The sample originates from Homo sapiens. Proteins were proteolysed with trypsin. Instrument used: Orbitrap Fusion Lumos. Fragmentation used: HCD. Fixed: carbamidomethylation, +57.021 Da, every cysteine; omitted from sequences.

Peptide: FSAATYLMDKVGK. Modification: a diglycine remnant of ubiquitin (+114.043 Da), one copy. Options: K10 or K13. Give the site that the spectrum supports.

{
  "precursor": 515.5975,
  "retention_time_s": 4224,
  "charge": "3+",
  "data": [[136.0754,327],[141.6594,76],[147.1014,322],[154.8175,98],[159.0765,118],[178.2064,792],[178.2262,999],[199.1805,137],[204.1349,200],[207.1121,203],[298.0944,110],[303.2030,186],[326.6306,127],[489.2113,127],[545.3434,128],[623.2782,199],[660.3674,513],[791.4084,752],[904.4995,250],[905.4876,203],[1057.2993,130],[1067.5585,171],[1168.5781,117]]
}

So it is K10: FSAATYLMDK(+114.04)VGK. ion(s): y2 at 204.1349 and y3 at 303.2030 | fits: K10 | does not fit: K13.

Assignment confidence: 99%
Ion assignments:
immonium Y 136.0754
internal-SA 159.0765
y2 204.1349
a2 207.1121
y3 303.2030
internal-MDK(+114.04) 489.2113
y4 545.3434
b6-H2O 623.2782
y5 660.3674
y6 791.4084
y7 904.4995
y8 1067.5585